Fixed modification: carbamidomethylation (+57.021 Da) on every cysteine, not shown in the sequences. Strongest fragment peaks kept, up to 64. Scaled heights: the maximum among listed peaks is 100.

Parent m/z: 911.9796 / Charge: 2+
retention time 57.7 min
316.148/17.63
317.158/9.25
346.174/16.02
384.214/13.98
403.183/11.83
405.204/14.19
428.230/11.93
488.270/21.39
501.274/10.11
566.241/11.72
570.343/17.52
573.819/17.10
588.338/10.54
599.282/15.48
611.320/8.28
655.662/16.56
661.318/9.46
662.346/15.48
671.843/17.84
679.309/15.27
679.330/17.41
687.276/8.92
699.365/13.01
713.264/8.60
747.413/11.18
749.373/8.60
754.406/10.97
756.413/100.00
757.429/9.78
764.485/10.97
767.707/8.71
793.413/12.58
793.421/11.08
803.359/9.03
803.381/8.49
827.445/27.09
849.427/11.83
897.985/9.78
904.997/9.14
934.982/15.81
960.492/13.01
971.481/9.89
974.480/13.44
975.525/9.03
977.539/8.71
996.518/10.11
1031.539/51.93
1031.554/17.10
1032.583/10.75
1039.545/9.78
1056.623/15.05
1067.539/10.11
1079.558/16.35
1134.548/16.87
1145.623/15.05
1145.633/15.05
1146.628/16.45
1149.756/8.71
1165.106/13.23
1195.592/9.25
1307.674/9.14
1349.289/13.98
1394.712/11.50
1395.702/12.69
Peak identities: [(316.148, "b3"), (661.318, "b6-H2O"), (679.330, "b6"), (754.406, "y13++"), (756.413, "y6"), (827.445, "y7"), (849.427, "b8"), (996.518, "b9"), (1031.539, "y9"), (1039.545, "a10"), (1067.539, "b10"), (1307.674, "y11"), (1394.712, "y12")]
Peptide call: SIDISYLGFAPALYHR [99%]
Theoretical neutral mass: 1821.9414 Da; From protein: ABC transporter substrate-binding protein (NEF87_003909, A0ABY6HYV7); Residues: 88-103; Observed mass: 1821.945 Da; Residues whose order the peaks leave open: S1-D3, P11-R16

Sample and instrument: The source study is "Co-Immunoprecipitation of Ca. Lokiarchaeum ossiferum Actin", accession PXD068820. The sample material stems from Candidatus Lokiarchaeum ossiferum. Sample details: material: formaldehyde-crosslinked cell lysate; treatment: anti-Lokiactin antibody pull-down; extract: immunoprecipitation, on-bead digest. Proteolytic enzyme: trypsin. Note that the instrument was timsTOF HT.